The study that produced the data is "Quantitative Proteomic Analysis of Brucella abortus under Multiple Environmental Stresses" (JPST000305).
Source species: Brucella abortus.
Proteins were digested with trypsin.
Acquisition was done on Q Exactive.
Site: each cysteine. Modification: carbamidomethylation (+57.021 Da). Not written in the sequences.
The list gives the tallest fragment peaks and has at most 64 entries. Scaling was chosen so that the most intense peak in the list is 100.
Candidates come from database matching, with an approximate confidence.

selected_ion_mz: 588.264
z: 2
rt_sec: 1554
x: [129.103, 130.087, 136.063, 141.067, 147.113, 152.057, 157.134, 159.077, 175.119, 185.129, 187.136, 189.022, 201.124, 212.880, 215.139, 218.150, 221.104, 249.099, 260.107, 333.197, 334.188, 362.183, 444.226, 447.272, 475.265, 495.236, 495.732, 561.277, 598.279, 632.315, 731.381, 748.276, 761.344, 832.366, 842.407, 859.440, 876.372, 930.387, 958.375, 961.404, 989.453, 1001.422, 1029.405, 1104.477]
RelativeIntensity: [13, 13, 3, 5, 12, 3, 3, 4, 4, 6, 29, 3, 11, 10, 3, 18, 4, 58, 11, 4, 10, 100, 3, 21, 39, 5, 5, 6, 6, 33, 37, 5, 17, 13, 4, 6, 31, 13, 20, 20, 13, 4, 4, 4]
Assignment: ADIDYGTAEAK, carrying a sodium ion in place of a proton (+21.982 Da) at an undetermined site (prob. 0.90)
Protein: Small ribosomal subunit protein uS3 (rpsC, Q57CR4)
Residues: 180-190
Neutral mass: 1174.513 Da
Peak identities: y1 +K (147.113), y2 +A (218.150), y6 (598.279), y7 +Y (761.344), y8 +D (876.372), y9 +I (989.453), y9^2+ (495.236), y10 +D (1104.477), b9 (958.375), b10 +A (1029.405), y1-18 (129.103), y1-17 (130.087), y2-17 (201.124), a2 (159.077), a9 (930.387), a10 (1001.422)